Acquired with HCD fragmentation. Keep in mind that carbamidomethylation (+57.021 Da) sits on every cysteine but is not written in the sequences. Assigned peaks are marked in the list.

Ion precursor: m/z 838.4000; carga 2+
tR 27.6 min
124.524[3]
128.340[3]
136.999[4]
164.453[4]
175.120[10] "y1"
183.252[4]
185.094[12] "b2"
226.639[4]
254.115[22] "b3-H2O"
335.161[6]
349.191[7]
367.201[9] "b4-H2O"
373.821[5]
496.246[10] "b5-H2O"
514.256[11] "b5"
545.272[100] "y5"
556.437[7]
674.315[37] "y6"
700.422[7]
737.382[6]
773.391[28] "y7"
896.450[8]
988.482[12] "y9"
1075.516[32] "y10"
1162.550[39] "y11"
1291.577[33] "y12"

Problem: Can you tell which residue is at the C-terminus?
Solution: Arginine, R.

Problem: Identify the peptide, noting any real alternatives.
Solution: SPSLESSSQVEPGTDR (prob. 99%)

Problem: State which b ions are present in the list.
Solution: b2 and b5.

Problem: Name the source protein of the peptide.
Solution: Enoyl-CoA delta isomerase 2 (ECI2, O75521), residues 119 to 134.

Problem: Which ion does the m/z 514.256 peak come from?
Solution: m/z 514.256, ion b5, the first 5 residues (SPSLE), charge 1+.

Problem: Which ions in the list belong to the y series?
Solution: y1, y5, y6, y7, y9, y10, y11 and y12.